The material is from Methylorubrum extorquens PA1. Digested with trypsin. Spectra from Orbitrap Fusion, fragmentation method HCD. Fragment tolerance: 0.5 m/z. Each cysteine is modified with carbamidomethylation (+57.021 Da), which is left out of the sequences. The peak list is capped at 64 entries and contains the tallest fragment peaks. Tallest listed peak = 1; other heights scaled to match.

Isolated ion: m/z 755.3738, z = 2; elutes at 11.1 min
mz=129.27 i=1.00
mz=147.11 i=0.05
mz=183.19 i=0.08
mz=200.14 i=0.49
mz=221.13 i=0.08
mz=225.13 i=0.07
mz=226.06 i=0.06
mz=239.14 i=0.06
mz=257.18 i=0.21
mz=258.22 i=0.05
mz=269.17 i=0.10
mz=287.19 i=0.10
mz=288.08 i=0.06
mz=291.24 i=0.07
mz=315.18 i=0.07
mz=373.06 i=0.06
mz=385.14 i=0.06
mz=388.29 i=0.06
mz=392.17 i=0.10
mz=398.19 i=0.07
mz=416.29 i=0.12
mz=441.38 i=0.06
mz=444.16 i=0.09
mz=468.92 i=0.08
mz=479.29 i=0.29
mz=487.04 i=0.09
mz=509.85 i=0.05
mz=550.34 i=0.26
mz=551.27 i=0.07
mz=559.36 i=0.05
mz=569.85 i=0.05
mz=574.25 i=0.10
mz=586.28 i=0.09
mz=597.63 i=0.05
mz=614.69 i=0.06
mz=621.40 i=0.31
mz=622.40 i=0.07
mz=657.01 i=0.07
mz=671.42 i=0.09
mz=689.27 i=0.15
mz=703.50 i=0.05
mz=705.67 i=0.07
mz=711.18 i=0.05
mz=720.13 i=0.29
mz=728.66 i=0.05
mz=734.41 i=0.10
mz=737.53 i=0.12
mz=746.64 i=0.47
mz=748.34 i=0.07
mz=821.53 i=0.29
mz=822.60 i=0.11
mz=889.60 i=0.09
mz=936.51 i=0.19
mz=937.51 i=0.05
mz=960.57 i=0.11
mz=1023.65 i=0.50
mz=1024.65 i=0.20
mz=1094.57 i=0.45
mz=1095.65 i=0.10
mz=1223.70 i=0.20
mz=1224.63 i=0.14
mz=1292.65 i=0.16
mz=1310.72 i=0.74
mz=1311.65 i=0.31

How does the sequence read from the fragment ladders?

The uncharged mass of the precursor at m/z 755.3738 (2+) is 1508.733 Da.

Here is the y series, read from the C-terminus and starting from water plus a proton (19.018):
y1 147.11: +128.09 = K/Q
y3 291.24: +144.13 = a mass that would fit G + S
y4 392.17: +100.93 = T
y5 479.29: +87.12 = S
y6 550.34: +71.05 = A
y7 621.40: +71.06 = A
y8 734.41: +113.01 = L/I
y9 821.53: +87.12 = S
y10 936.51: +114.98 = D
y11 1023.65: +87.14 = S
y12 1094.57: +70.92 = A
y13 1223.70: +129.13 = E
y14 1310.72: +87.02 = S
Taking the last y ion from MH+ leaves 199.02 = a mass that would fit A + K/Q

b series from the N-terminal end, starting value H+ (1.007):
b2 200.14: +199.13 = a mass that would fit A + K/Q
b3 287.19: +87.05 = S
b4 416.29: +129.10 = E
b6 574.25: +157.96 = a mass that would fit A + S, or G + T
b7 689.27: +115.02 = D
b9 889.60: +200.33 = a mass that would fit A + E, or L/I + S, or T + V
b10 960.57: +70.97 = A

These singly charged ions give only part of the sequence: (199.13 Da)SEASDSLAAST(144.13 Da)(K/Q). L = Leu or Ile.

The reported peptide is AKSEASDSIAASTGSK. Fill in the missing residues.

Gap 199.13 -> AK (199.132)
Gap 144.13 -> GS (144.053)
The peptide's calculated mass is 1508.732 Da.

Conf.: high, 99%
Peaks accounted for:
y1-H2O	129.27
y14	1310.72
y11	1023.65
b2	200.14
precursor-H2O^2+	746.64
y12	1094.57
y7	621.40
y14 iso1	1311.65
y9	821.53
y15^2+	720.13
y5	479.29
y6	550.34
y13	1223.70
y11 iso1	1024.65
y10	936.51
y14-H2O	1292.65
b7	689.27
y13 iso1	1224.63
b4	416.29
y9 iso1	822.60
b10	960.57
y8	734.41
b3-H2O	269.17
b6	574.25
y12 iso1	1095.65
y4	392.17
b3	287.19
b7-H2O	671.42
b9	889.60
b2-NH3	183.19
y10^2+	468.92
y6 iso1	551.27
y3	291.24
a8	748.34
y7 iso1	622.40
b4-H2O	398.19
a4	388.29
y1	147.11
y10 iso1	937.51